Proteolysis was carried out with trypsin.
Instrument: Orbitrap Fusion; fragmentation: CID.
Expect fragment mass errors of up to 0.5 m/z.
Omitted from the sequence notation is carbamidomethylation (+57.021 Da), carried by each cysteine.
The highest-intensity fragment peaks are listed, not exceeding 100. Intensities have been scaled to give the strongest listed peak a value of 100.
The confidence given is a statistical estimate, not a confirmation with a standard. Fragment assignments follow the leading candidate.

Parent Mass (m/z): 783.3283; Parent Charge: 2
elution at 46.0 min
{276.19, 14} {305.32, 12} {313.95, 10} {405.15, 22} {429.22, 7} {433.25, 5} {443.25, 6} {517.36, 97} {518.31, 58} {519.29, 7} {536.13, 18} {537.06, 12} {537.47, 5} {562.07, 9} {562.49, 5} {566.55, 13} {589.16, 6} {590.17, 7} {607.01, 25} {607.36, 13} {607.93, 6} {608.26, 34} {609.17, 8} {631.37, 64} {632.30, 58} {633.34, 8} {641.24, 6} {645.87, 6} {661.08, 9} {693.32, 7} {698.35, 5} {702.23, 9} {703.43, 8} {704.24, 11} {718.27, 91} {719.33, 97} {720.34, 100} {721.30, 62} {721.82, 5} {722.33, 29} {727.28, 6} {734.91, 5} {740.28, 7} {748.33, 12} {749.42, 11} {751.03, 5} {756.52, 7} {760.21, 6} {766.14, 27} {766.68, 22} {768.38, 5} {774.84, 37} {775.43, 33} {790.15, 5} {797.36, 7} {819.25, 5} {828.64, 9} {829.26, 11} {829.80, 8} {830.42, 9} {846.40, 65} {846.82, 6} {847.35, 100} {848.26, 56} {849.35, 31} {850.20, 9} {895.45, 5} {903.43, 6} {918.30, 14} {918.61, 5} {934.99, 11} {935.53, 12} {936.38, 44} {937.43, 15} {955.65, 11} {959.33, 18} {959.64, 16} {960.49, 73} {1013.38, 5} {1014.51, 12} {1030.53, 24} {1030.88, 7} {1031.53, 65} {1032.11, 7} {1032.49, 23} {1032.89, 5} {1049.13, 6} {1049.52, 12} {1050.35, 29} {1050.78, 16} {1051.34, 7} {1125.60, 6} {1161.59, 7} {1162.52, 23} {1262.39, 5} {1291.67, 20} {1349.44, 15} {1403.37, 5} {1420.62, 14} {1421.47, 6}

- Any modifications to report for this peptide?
  Modifications to report: none.

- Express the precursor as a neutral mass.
  1564.642 Da, obtained as 2 × (m/z − 1.00728).

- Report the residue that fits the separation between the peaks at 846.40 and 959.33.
  The gap equals 112.93 and corresponds to leucine or isoleucine (L/I), which has a residue mass of 113.08.

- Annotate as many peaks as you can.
  305.32 is y3 +SAK, 517.36 is y5 +PD, 631.37 is y6 +N, 718.27 is y7 +S, 846.40 is y8 +Q, 959.33 is y9 +L, 1030.53 is y10 +A, 1161.59 is y11 +M, 645.87 is y12^2 +E, 276.19 is b2 +DC, 405.15 is b3 +E, 536.13 is b4 +M, 607.01 is b5 +A, 720.34 is b6 +L, 935.53 is b8 +QS, 1049.52 is b9 +N, 589.16 is b5-18, 702.23 is b6-18, 918.30 is b8-17

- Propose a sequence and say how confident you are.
  1. DCEMALQSNPDSAK (99%)

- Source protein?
  STI1 domain-containing protein (AB1Y20_020368, A0AB34JXE8), residues 194 to 207.

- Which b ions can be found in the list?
  b2, b3, b4, b5, b6, b8 and b9.